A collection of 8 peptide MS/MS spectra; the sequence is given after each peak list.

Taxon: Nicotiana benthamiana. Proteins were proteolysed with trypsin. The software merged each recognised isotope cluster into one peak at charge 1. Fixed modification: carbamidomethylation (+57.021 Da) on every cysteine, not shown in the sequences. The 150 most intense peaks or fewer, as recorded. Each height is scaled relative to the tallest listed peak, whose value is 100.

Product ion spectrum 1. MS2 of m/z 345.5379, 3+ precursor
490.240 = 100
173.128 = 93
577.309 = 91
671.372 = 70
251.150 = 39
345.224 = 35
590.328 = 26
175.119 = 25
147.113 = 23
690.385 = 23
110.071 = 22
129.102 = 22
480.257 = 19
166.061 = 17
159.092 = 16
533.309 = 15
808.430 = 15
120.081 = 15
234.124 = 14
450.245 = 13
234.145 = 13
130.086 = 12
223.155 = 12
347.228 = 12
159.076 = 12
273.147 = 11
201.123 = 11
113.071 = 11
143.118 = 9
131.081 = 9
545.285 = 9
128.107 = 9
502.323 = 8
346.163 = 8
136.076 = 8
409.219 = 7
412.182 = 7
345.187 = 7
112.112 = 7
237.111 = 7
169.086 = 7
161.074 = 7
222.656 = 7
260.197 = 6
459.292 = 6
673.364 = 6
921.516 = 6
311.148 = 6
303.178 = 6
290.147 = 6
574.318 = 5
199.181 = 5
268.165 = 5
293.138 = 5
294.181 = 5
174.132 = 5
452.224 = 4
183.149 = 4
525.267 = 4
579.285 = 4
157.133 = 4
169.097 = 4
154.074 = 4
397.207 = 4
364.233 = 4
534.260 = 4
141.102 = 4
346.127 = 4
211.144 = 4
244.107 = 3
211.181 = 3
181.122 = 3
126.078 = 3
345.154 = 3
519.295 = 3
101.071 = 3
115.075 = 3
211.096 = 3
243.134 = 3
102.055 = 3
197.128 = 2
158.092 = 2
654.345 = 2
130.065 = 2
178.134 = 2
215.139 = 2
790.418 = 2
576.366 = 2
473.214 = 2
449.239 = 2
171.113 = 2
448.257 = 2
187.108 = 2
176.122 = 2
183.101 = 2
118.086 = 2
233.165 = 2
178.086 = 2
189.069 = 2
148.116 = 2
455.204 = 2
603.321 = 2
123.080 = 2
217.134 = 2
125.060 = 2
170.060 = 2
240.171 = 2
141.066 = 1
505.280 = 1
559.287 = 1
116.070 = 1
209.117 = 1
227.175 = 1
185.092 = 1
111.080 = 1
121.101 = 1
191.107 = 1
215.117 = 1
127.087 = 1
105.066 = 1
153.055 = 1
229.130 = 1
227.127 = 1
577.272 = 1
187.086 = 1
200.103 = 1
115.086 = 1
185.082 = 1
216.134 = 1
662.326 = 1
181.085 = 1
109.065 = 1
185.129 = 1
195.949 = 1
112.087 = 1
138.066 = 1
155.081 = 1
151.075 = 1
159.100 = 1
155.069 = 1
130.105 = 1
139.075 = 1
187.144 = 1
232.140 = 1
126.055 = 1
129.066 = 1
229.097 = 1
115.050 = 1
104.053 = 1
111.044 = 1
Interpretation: LLHPDAQLK (prob. 99%)
Identified fragments:
  147.113 y1
  260.197 y2
  459.292 y4
  574.318 y5
  671.372 y6
  808.430 y7
  921.516 y8
  227.175 b2
  364.233 b3
  129.102 y1-H2O
  130.086 y1-NH3
  654.345 y6-NH3
  790.418 y7-H2O
  199.181 a2
  101.071 imm(Q)
  110.071 imm(H)
  130.105 y1-H2O isotope
  148.116 y1 isotope

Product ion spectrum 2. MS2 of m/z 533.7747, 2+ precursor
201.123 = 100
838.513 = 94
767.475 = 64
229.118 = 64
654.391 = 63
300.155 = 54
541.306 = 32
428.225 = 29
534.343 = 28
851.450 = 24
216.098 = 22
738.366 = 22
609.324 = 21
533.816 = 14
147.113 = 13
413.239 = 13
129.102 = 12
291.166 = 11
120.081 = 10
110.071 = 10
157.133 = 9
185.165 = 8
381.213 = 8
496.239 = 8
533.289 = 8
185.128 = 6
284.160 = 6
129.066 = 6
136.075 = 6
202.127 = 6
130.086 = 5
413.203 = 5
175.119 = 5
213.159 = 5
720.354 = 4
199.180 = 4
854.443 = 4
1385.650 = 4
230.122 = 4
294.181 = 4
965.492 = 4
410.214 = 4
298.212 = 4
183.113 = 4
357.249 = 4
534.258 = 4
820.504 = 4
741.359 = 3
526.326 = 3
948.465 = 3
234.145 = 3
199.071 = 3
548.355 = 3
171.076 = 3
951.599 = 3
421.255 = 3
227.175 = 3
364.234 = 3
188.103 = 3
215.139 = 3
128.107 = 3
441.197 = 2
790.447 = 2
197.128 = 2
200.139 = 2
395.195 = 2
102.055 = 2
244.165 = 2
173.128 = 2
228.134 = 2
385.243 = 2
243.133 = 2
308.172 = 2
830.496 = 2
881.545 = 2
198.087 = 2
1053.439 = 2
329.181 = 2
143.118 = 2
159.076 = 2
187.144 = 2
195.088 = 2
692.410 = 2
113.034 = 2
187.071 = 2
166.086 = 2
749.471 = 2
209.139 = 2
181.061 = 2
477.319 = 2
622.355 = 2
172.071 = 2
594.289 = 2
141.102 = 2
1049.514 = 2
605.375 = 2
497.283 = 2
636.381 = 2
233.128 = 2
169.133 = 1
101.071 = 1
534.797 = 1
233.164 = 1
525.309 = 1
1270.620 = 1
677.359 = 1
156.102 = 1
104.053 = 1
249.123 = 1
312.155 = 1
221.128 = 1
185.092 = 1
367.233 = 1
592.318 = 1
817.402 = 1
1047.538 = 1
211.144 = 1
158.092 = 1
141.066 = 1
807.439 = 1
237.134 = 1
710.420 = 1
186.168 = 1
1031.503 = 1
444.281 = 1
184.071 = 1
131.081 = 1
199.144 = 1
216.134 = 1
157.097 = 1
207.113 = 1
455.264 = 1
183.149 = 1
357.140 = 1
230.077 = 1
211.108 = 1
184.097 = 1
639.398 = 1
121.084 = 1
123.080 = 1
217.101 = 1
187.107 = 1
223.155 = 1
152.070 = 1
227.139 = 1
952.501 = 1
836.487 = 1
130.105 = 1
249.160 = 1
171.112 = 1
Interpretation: TNLELDSFK (prob. 99%)
Identified fragments:
  147.113 y1
  294.181 y2
  381.213 y3
  496.239 y4
  609.324 y5
  738.366 y6
  851.450 y7
  965.492 y8
  216.098 b2
  329.181 b3
  129.102 y1-H2O
  130.086 y1-NH3
  720.354 y6-H2O
  948.465 y8-NH3
  198.087 b2-H2O
  199.071 b2-NH3
  312.155 b3-NH3
  441.197 b4-NH3
  188.103 a2
  102.055 imm(E)
  120.081 imm(F)
  121.084 imm(F) isotope
  130.105 y1-H2O isotope
  217.101 b2 isotope

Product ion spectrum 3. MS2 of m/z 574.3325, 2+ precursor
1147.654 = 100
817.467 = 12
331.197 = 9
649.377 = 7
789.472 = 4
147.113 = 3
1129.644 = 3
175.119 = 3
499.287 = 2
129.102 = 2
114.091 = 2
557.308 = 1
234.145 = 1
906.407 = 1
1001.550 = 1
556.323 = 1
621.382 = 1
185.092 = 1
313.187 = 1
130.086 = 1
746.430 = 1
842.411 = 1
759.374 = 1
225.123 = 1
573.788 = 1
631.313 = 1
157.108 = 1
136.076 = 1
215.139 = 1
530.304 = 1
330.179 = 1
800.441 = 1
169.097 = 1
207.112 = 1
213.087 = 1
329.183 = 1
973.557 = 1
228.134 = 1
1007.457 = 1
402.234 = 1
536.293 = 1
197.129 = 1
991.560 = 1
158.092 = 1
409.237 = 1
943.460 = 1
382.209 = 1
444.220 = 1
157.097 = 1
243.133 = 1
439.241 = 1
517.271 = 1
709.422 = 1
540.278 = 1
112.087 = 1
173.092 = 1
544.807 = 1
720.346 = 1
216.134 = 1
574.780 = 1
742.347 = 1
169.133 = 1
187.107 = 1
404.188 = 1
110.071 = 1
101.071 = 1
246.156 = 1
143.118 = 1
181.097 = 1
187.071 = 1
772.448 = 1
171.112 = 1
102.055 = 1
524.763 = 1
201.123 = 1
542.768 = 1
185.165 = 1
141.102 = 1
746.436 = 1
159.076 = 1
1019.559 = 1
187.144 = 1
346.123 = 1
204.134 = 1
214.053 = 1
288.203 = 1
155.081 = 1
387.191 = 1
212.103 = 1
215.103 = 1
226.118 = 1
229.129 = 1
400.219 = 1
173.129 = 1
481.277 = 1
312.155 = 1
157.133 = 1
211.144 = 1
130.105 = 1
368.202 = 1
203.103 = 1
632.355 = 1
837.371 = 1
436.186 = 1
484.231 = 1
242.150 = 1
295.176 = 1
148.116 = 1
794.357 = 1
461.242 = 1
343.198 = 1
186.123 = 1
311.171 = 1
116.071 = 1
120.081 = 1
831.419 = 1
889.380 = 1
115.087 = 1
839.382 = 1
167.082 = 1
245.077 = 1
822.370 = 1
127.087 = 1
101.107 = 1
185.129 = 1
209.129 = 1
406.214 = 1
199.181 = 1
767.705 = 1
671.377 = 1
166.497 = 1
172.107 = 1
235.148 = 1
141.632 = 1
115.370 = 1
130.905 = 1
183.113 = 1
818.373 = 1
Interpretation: RPNAPLPAPSK (prob. 90%)
Identified fragments:
  147.113 y1
  234.145 y2
  331.197 y3
  402.234 y4
  499.287 y5
  709.422 y7
  991.560 y10
  368.202 b3
  439.241 b4
  536.293 b5
  649.377 b6
  746.430 b7
  817.467 b8
  409.237 b8²⁺
  1001.550 b10
  129.102 y1-H2O
  130.086 y1-NH3
  216.134 y2-H2O
  313.187 y3-H2O
  481.277 y5-H2O
  632.355 b6-NH3
  800.441 b8-NH3
  621.382 a6
  789.472 a8
  973.557 a10
  1147.654 precursor
  101.107 imm(K)
  112.087 imm(R-NH3)
  130.105 y1-H2O isotope
  148.116 y1 isotope
  235.148 y2 isotope

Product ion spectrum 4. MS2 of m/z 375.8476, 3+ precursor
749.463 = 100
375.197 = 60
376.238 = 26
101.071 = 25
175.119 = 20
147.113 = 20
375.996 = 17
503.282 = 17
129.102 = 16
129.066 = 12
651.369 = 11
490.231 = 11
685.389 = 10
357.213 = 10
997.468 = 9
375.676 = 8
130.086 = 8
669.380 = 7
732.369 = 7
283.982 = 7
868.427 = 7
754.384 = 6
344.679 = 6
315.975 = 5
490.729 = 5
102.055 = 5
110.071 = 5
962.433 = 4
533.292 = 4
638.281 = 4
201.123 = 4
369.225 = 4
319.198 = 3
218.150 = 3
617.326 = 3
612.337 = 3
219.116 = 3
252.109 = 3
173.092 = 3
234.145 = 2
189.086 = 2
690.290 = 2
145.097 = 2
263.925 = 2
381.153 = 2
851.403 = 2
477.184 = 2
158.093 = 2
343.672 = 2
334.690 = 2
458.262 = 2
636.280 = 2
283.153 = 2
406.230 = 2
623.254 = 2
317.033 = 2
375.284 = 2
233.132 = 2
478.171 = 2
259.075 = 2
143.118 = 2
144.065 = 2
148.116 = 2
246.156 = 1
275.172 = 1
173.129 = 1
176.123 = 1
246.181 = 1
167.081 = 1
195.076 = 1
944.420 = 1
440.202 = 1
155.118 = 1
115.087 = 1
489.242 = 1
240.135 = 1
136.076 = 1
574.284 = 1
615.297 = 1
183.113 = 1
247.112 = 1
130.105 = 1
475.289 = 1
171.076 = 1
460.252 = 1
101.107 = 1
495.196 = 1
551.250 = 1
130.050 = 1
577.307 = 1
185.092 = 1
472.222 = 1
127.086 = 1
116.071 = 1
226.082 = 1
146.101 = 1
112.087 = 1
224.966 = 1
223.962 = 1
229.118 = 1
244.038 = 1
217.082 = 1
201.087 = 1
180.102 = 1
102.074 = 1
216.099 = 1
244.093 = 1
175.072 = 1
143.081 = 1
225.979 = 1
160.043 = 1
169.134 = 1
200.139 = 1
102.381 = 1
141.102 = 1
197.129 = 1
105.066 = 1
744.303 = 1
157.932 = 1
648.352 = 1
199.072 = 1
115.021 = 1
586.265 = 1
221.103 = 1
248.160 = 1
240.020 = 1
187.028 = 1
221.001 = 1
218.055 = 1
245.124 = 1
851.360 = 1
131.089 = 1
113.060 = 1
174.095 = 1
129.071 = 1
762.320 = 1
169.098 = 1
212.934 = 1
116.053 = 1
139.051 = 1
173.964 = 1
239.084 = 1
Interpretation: GAENHNPSTAK (prob. 99%)
Identified fragments:
  147.113 y1
  218.150 y2
  319.198 y3
  406.230 y4
  503.282 y5
  617.326 y6
  754.384 y7
  868.427 y8
  997.468 y9
  129.066 b2
  623.254 b6
  129.102 y1-H2O
  130.086 y1-NH3
  200.139 y2-H2O
  201.123 y2-NH3
  851.403 y8-NH3
  490.231 y9-H2O²⁺
  101.071 a2
  381.153 ENH internal
  495.196 ENHN internal
  101.107 imm(K)
  102.055 imm(E)
  110.071 imm(H)
  102.074 a2 isotope
  130.105 y1-H2O isotope
  131.089 y1-NH3 isotope
  148.116 y1 isotope
  490.729 y9-H2O²⁺ isotope

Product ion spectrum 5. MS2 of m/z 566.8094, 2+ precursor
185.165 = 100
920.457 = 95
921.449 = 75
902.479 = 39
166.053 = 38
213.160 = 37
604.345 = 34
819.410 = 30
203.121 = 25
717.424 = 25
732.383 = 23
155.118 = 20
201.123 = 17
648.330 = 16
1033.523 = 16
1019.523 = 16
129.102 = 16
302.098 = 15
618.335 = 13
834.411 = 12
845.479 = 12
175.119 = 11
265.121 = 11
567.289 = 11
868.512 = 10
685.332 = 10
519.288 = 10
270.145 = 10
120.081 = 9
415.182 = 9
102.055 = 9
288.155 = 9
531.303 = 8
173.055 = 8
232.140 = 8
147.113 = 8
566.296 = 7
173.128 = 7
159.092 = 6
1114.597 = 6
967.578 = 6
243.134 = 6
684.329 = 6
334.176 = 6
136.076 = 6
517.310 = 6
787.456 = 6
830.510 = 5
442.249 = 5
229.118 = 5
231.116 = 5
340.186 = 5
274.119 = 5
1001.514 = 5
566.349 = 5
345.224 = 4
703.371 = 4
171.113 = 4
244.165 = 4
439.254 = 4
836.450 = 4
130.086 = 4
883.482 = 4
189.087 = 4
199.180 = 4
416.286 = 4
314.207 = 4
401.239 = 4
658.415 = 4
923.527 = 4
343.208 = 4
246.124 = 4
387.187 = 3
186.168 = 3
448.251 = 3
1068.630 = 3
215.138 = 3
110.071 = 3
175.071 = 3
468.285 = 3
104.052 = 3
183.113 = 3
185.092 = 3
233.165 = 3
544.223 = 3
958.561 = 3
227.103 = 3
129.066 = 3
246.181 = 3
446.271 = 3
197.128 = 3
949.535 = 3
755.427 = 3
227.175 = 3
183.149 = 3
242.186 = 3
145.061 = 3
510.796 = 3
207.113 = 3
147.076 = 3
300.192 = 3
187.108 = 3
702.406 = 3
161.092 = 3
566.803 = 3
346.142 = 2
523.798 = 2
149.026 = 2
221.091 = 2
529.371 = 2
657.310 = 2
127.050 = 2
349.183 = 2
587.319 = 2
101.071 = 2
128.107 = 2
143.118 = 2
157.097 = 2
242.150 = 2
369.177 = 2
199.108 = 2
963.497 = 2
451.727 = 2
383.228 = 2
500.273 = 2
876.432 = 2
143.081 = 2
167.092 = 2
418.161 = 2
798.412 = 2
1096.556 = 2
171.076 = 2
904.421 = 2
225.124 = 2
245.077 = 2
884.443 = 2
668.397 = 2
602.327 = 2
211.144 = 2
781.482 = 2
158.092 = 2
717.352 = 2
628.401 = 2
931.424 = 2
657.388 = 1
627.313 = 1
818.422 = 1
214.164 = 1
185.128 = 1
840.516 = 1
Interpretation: LVTSNSWLGR (prob. 99%)
Identified fragments:
  175.119 y1
  232.140 y2
  345.224 y3
  531.303 y4
  618.335 y5
  732.383 y6
  819.410 y7
  920.457 y8
  1019.523 y9
  213.160 b2
  314.207 b3
  401.239 b4
  158.092 y1-NH3
  451.727 y8-H2O²⁺
  1001.514 y9-H2O
  383.228 b4-H2O
  884.443 b8-NH3
  185.165 a2
  270.145 VTS-H2O internal
  288.155 VTS internal
  159.092 imm(W)
  186.168 a2 isotope
  214.164 b2 isotope

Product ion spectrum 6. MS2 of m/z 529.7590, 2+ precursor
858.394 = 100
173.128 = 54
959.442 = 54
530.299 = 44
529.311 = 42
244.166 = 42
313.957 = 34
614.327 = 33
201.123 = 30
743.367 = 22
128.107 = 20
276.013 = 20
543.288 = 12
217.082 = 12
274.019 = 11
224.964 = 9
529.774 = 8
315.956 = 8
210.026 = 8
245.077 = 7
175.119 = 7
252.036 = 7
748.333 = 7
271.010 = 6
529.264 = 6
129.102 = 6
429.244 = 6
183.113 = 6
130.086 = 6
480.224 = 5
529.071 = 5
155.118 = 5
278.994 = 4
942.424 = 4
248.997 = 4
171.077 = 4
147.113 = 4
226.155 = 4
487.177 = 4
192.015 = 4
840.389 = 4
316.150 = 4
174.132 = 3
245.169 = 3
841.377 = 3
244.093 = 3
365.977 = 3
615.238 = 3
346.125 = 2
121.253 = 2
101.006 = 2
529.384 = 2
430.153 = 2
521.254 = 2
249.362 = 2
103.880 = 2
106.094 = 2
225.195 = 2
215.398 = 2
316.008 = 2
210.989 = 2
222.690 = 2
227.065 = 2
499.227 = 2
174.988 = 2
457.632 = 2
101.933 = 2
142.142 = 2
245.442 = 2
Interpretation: VTDEANGQPK (prob. 99%)
Identified fragments:
  147.113 y1
  244.166 y2
  429.244 y4
  543.288 y5
  614.327 y6
  743.367 y7
  858.394 y8
  959.442 y9
  480.224 y9²⁺
  201.123 b2
  316.150 b3
  129.102 y1-H2O
  130.086 y1-NH3
  226.155 y2-H2O
  840.389 y8-H2O
  942.424 y9-NH3
  183.113 b2-H2O
  173.128 a2
  217.082 TD internal
  227.065 DE-H2O internal
  245.077 DE internal
  346.125 TDE internal
  430.153 DEAN internal
  174.132 a2 isotope
  245.169 y2 isotope

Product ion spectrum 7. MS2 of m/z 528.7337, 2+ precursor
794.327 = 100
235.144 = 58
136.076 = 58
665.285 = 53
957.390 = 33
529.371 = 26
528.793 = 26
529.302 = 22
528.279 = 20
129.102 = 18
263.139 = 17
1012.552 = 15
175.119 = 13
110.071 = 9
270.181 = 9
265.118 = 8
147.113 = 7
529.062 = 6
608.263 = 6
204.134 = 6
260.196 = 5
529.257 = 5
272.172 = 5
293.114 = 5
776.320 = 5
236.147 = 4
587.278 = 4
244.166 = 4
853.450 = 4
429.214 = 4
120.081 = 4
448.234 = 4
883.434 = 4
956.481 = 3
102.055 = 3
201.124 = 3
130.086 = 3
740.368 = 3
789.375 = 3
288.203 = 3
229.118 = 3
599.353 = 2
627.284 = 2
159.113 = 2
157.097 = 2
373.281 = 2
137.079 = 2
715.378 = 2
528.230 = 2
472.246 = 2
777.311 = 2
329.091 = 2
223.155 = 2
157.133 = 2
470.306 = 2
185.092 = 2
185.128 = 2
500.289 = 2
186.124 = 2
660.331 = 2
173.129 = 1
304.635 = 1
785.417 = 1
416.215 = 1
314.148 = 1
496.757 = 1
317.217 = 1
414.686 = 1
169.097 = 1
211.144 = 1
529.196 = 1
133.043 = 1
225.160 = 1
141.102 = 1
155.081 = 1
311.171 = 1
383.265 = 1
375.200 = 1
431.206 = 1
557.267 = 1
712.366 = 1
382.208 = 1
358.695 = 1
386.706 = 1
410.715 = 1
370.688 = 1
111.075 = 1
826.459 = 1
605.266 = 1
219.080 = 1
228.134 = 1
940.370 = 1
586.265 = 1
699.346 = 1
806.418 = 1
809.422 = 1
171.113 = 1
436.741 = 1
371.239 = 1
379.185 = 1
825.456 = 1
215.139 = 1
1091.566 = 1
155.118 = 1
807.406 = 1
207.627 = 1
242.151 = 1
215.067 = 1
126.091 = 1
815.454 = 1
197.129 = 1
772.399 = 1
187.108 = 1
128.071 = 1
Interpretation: VYEGCCLR (prob. 99%)
Identified fragments:
  175.119 y1
  288.203 y2
  448.234 y3
  608.263 y4
  304.635 y4²⁺
  665.285 y5
  794.327 y6
  957.390 y7
  263.139 b2
  431.206 y3-NH3
  776.320 y6-H2O
  940.370 y7-NH3
  235.144 a2
  265.118 YE-CO internal
  293.114 YE internal
  102.055 imm(E)
  133.043 imm(C(cam))
  136.076 imm(Y)
  137.079 imm(Y) isotope
  236.147 a2 isotope

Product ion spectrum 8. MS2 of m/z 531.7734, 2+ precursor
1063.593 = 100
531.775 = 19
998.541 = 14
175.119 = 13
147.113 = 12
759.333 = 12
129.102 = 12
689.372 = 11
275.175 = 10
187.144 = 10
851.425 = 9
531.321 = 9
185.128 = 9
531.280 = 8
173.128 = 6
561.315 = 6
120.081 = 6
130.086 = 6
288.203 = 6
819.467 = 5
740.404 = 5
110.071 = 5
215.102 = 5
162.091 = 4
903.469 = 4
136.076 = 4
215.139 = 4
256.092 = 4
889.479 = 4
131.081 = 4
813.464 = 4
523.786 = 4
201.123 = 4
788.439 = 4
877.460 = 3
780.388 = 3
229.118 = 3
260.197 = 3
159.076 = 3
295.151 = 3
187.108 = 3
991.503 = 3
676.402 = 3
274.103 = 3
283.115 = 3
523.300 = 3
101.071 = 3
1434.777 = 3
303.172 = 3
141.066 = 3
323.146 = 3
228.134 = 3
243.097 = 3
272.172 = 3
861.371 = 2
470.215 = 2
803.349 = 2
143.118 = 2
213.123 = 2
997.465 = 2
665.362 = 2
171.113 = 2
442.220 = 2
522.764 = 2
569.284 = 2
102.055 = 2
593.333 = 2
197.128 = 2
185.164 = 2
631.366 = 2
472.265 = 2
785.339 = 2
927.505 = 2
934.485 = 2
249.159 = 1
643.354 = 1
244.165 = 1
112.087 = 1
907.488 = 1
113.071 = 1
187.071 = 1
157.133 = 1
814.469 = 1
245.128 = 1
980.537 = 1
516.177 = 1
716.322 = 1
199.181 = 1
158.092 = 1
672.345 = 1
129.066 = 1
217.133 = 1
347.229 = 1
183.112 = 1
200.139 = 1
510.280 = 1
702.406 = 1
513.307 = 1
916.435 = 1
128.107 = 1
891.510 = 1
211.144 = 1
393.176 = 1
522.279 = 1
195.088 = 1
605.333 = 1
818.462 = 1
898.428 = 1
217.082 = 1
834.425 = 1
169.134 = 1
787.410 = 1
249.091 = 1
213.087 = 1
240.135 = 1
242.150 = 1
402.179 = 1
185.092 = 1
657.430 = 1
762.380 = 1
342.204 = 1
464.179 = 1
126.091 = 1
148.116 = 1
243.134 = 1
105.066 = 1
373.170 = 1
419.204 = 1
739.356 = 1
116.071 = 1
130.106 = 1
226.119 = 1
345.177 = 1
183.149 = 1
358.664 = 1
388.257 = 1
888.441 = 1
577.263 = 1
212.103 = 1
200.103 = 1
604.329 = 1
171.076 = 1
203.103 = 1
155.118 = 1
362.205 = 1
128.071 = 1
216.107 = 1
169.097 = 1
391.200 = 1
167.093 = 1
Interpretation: AGGHFVM(+15.99)SIK (prob. 99%)
Identified fragments:
  147.113 y1
  260.197 y2
  347.229 y3
  593.333 y5
  740.404 y6
  877.460 y7
  934.485 y8
  991.503 y9
  129.066 b2
  323.146 b4
  470.215 b5
  569.284 b6
  716.322 b7
  358.664 b7²⁺
  803.349 b8
  402.179 b8²⁺
  916.435 b9
  129.102 y1-H2O
  130.086 y1-NH3
  676.402 y6-CH4SO
  813.464 y7-CH4SO
  927.505 y9-CH4SO
  739.356 b8-CH4SO
  785.339 b8-H2O
  393.176 b8-H2O²⁺
  898.428 b9-H2O
  101.071 a2
  158.092 a3
  295.151 a4
  442.220 a5
  888.441 a9
  522.764 precursor-H2O²⁺
  531.775 precursor²⁺
  110.071 imm(H)
  120.081 imm(F)
  130.106 y1-H2O isotope
  148.116 y1 isotope
  814.469 y7-CH4SO isotope